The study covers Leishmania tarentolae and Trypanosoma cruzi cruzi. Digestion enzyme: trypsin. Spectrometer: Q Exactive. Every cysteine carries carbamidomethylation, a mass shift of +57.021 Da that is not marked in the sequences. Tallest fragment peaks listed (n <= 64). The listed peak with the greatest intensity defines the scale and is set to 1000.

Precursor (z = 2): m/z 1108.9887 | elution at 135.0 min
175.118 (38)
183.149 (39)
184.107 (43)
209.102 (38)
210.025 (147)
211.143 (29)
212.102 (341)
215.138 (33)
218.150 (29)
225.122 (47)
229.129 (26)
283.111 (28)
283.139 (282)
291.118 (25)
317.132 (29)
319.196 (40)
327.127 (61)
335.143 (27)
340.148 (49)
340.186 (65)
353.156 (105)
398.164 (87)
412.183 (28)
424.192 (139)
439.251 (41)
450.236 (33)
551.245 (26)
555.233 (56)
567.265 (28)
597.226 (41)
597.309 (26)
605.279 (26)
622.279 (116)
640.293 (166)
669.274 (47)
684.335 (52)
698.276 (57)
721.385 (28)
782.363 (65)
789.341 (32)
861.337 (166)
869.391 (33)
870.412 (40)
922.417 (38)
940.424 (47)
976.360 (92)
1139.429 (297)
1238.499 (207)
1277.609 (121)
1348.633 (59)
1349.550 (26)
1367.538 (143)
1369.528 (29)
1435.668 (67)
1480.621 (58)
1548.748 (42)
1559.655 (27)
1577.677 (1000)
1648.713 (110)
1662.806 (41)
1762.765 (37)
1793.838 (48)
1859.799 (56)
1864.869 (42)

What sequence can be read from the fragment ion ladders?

Precursor m/z 1108.9887, charge 2+, neutral mass 2215.963 Da.

y ladder, read from the C-terminal end, beginning with water plus a proton (19.018):
y1 175.118: +156.100 = R
y(n) 597.226: +422.108 = unidentified residues
y(n) 698.276: +101.050 = T
y(n) 861.337: +163.061 = Y
y(n) 976.360: +115.023 = D
y(n) 1139.429: +163.069 = Y
y(n) 1238.499: +99.070 = V
y(n) 1367.538: +129.039 = E
y(n) 1480.621: +113.083 = L/I
y(n) 1577.677: +97.056 = P
y(n) 1648.713: +71.036 = A
y(n) 1762.765: +114.052 = N
y(n) 1859.799: +97.034 = P
What remains between the final y ion and the whole peptide (MH+)? 357.17 = unidentified residues

Sequence with mass gaps: <gap 357.17>PNAPLEVYDYT<gap 422.108>R. Mass does not tell L from I, so L stands for either.

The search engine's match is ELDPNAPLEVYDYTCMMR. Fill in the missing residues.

357.17: ELD, 357.154 by calculation
422.108: C(cam)MM, 422.112 by calculation
Peptide mass: 2215.959 Da (calculated).

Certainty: 0.99
Peaks accounted for: 175.118 [y1], 183.149 [internal-PL-CO], 184.107 [internal-PN-CO], 211.143 [internal-PL], 212.102 [internal-PN], 215.138 [a2], 225.122 [b2-H2O], 283.139 [internal-PNA], 327.127 [internal-DPN], 340.148 [b3-H2O], 340.186 [internal-PLE], 398.164 [internal-DPNA], 439.251 [internal-PLEV], 551.245 [b5-H2O], 597.226 [y4], 622.279 [b6-H2O], 640.293 [b6], 698.276 [y5], 789.341 [y12++], 861.337 [y6], 976.360 [y7], 1139.429 [y8], 1238.499 [y9], 1367.538 [y10], 1480.621 [y11], 1559.655 [y12-H2O], 1577.677 [y12], 1648.713 [y13], 1762.765 [y14], 1859.799 [y15]
Probable second peptide in the scan: NTHAMNLSAPYFWSFMTAK, charge 2, m/z 1109.02; its peaks: 218.150 [y2], 319.196 [y3], 353.156 [b3], 424.192 [b4], 450.236 [y4], 555.233 [b5], 597.309 [y5], 669.274 [b6], 684.335 [y6], 782.363 [b7], 869.391 [b8], 870.412 [y7], 940.424 [b9], 1348.633 [y11], 1435.668 [y12], 1548.748 [y13], 1793.838 [y15], 1864.869 [y16]